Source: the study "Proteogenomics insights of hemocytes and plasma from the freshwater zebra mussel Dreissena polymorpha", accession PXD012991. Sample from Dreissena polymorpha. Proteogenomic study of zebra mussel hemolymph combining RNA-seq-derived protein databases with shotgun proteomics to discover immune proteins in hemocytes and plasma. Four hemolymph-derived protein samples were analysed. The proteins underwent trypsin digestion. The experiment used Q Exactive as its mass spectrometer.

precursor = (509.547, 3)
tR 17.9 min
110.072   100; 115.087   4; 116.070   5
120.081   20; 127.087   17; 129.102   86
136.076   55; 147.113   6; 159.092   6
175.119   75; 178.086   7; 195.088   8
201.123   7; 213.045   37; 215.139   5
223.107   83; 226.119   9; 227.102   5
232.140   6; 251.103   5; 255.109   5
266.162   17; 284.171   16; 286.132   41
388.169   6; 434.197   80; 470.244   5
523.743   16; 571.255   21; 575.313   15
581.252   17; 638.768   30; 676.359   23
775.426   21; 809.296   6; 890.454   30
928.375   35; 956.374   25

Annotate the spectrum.
175.119,y1 +R
434.197,y4 +GSD
571.255,y5 +H
286.132,y5++
523.743,y9++
581.252,y10++ +D
638.768,y11++ +D
251.103,b2 +SY
809.296,b7
956.374,b8 +F
223.107,a2
928.375,a8
195.088,HG internal
110.072,immonium H
120.081,immonium F
136.076,immonium Y

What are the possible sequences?
SYDDRDGFHGSDR 99%

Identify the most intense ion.
The identity of the m/z 110.072 peak is immonium H: the immonium ion of histidine.

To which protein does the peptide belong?
Uncharacterized protein (DPMN_181086, A0A9D4DD59), residues 30 to 42.